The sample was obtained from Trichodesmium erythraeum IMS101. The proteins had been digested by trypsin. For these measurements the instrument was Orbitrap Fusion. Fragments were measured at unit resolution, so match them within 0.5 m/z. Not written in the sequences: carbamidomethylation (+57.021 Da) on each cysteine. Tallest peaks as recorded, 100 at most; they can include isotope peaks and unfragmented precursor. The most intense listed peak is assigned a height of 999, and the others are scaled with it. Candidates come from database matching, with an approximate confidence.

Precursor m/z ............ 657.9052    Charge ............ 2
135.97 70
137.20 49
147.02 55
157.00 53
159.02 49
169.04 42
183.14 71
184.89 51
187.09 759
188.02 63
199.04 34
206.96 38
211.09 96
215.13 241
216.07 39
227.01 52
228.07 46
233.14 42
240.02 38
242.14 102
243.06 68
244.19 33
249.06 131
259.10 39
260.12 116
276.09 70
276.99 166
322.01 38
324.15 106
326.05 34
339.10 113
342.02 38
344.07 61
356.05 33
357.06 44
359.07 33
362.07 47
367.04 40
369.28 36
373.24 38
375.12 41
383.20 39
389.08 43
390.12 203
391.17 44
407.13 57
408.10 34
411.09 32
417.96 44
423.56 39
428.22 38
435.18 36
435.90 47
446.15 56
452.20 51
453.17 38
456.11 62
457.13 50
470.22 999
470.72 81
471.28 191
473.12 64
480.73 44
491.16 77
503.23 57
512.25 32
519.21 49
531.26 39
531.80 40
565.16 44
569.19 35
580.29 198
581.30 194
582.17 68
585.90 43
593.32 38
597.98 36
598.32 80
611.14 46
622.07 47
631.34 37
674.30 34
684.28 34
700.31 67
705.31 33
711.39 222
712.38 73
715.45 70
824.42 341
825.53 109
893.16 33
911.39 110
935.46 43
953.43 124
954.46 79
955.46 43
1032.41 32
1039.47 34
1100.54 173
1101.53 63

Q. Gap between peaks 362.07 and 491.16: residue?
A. A difference of 129.09 is observed; it matches glutamate (E), residue mass 129.04.

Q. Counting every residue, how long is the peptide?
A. 11 residues long.

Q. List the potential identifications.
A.
#1 TLFELLQPILK (0.99)

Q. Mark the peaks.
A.
470.22,y4
187.09,a2
824.42,y7
215.13,b2
711.39,y6
580.29,y5-H2O
1100.54,y9
953.43,y8
260.12,y2
825.53,y7 M+1
242.14,y2-H2O
598.32,y5
954.46,y8 M+1
491.16,b4
712.38,y6 M+1
473.12,b4-H2O
1101.53,y9 M+1
344.07,b3-H2O
147.02,y1
452.20,y4-H2O
362.07,b3
373.24,y3